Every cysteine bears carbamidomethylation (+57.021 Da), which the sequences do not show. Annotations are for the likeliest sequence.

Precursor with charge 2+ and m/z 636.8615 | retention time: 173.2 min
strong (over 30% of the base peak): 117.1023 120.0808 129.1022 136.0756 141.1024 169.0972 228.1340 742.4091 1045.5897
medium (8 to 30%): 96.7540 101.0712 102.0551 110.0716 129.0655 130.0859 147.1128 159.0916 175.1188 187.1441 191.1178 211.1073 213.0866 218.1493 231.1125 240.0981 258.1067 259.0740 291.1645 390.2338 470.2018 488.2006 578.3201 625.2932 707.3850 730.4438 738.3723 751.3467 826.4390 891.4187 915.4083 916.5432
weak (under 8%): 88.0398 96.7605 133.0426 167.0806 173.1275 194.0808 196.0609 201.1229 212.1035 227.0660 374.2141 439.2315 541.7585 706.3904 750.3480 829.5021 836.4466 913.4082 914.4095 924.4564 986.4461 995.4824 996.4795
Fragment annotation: b(2) 228.1340; y(1)-H2O 129.1022; y(10) 1045.5897; b(2)-NH3 211.1073; y(1) 147.1128; y(1)-NH3 130.0859; y(9) 916.5432; imm E 102.0551; imm Q 101.0712; y(7) 730.4438; y(4) 390.2338; y(3) 291.1645; y(11)-H2O 2+ 578.3201
ID: VQESVINLVGSK
Match probability: 99%
Modified residues: none
Formula: C55H97N15O19
Monoisotopic mass: 1271.7085 Da
Mass error: -0.1 ppm
Share of listed intensity explained: 27%
Bonds covered: 6 of 11
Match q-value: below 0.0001
Order not fixed by the main ion series: V1-Q2, S4-V5, I6-L8, G10-S11

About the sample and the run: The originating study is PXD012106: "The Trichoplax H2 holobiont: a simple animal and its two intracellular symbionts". The sample was sourced from Trichoplax sp. H2. The sample: material: whole animals. enzyme=trypsin. Spectra from Q Exactive, fragmentation method HCD.